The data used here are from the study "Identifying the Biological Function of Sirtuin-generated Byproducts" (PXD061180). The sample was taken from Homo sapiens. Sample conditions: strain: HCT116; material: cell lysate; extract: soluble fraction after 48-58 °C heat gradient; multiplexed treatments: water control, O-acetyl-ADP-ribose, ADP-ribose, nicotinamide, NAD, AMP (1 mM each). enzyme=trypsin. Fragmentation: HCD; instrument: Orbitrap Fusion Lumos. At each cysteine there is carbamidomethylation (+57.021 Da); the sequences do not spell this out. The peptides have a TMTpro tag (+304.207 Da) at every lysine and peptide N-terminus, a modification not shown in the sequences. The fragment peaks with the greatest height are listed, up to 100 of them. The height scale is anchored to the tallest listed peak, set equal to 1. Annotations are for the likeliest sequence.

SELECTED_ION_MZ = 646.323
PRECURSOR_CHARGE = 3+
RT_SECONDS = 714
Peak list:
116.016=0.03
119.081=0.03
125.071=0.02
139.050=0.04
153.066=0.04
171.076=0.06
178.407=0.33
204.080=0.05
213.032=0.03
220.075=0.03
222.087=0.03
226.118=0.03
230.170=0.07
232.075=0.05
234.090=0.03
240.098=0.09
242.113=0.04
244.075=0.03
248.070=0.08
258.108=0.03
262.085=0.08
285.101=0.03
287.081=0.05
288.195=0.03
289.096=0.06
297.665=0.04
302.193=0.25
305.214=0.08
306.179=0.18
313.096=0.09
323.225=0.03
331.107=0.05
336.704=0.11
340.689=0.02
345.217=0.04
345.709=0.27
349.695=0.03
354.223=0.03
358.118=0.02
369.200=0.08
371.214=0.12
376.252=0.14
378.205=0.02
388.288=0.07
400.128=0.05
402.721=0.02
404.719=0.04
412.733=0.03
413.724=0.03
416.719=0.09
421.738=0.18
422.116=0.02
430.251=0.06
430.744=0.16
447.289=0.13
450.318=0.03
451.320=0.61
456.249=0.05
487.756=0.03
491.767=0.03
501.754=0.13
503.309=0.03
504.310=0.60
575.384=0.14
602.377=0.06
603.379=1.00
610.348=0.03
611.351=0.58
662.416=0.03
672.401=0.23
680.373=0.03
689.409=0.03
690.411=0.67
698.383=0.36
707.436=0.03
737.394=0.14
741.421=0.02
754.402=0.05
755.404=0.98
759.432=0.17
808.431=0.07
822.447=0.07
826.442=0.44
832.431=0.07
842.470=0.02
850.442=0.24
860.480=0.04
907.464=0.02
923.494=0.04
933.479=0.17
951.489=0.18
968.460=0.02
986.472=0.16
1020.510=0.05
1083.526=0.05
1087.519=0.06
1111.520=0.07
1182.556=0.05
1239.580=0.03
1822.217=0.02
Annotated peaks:
- b4, 603.379
- y4, 755.404
- b5, 690.411
- y1, 451.320
- b3, 504.310
- y2, 611.351
- y5, 826.442
- y3, 698.383
- b6, 850.442
- b5-18, 672.401
- b7, 951.489
- y2^2+, 306.179
- b7-18, 933.479
- y6, 986.472
- y4-18, 737.394
- b1, 376.252
- a4, 575.384
- b2, 447.289
- intact tag, 305.214
- internal CT, 262.085
- internal SC, 248.070
- y4-18^2+, 369.200
- b6-18, 832.431
- a6, 822.447
- b8, 1111.520
- y5-18, 808.431
- internal CAG, 289.096
- y7, 1087.519
- internal CA-28, 204.080
- b9, 1182.556
- a8, 1083.526
- internal CA, 232.075
- a7, 923.494
- y5-18^2+, 404.719
- y2-17^2+, 297.665
- y3^2+, 349.695
- internal CT-28, 234.090
- b10, 1239.580
- y3-18, 680.373
- internal SC-28, 220.075
- y5^2+, 413.724
- internal CT-18, 244.075
- a5, 662.416
- y6-18, 968.460
- y4^2+, 378.205
- internal CTC, 422.116
- y3-18^2+, 340.689
ID: AAGVSCTCAGSCK
Assignment confidence: very strong, 99%
PTMs: only the fixed ones
Elemental formula: C65[13C]14H135N19[15N]4O26S3
Monoisotopic mass: 1935.9462 Da
Matched intensity: 70%
Bonds covered: 12 of 12
From protein: Metallothionein-1F (MT1F, P04733)
Organism: Homo sapiens
Precursor neutral mass: 1935.947 Da
Specificity: one end was not made by the enzyme